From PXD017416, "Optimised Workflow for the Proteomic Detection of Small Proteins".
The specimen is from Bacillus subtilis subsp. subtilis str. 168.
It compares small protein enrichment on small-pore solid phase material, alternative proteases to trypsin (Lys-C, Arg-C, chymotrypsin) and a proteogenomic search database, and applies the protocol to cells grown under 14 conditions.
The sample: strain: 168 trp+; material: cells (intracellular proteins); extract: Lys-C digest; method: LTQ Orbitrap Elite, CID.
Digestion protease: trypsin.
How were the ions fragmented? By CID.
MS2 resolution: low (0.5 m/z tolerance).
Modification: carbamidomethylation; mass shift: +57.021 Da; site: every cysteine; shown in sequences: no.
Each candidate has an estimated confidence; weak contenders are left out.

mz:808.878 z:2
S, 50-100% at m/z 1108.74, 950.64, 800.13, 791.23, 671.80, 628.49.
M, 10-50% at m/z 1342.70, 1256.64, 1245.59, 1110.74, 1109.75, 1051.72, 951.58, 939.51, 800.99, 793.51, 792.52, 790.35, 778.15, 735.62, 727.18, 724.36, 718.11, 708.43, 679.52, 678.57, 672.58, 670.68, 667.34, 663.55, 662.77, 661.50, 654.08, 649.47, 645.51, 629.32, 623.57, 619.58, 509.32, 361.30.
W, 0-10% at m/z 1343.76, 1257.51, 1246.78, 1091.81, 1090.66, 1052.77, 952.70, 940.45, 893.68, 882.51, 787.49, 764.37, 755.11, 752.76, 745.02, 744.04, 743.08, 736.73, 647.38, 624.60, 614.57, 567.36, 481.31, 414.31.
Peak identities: 361.30: y3+ +TIK, 678.57: y6+ +PGY, 735.62: y7+ +G, 792.52: y8+ +G, 893.68: y9+ +T, 950.64: y10+ +G, 1051.72: y11+ +T, 1108.74: y12+ +G, 1245.59: y13+ +H, 623.57: y13++, 1342.70: y14+ +P, 671.80: y14++, 509.32: b5+, 667.34: b7+ +GT, 724.36: b8+ +G, 882.51: b10+ +TG, 939.51: b11+ +G, 1256.64: b14+ +PGY, 661.50: y6-NH3+, 1090.66: y12-H2O+, 481.31: a5+, 800.13: prec-H2O++, 736.73: y7+ iso1, 793.51: y8+ iso1, 940.45: b11+ iso1, 951.58: y10+ iso1, 1052.77: y11+ iso1, 1109.75: y12+ iso1, 1246.78: y13+ iso1, 1257.51: b14+ iso1, 1343.76: y14+ iso1
Ranking:
  GGCPHGTGTGGPGYTIK (secure, 99%)
Intensity explained: 57%
Precursor neutral mass: 1615.741 Da
Cleavage: one end was not made by the enzyme
Residues the ladder does not order: G1-C3, P12-Y14, T15-K17